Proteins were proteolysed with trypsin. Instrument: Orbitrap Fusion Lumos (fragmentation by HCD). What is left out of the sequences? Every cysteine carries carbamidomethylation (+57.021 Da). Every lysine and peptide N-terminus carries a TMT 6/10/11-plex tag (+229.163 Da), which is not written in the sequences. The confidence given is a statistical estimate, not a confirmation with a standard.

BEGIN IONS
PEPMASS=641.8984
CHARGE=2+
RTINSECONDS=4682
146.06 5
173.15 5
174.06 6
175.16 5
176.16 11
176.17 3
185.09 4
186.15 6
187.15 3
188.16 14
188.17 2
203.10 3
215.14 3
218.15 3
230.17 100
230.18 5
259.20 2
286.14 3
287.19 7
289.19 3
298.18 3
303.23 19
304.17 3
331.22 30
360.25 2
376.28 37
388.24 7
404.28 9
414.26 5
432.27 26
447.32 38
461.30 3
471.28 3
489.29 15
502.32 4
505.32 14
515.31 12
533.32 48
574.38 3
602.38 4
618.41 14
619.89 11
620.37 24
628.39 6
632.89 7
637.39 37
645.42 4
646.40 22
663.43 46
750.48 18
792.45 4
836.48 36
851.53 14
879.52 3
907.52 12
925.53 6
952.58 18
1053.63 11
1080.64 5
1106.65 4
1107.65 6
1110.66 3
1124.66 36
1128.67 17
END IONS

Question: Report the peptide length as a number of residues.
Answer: It has 7 residues.

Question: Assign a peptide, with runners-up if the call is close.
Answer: TTTLW(+3.99)AK, 90%

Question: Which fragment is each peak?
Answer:
376.28 y1
447.32 y2
637.39 y3
750.48 y4
851.53 y5
952.58 y6
331.22 b1
432.27 b2
533.32 b3
646.40 b4
836.48 b5
907.52 b6
620.37 y3-NH3
414.26 b2-H2O
515.31 b3-H2O
628.39 b4-H2O
303.23 a1
404.28 a2
505.32 a3
618.41 a4
879.52 a6
632.89 precursor-H2O(2+)
185.09 int TT-H2O
187.15 int TL-CO
203.10 int TT
215.14 int TL
304.17 int LW(+3.99)
230.17 cleaved tag

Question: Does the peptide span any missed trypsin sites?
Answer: Zero.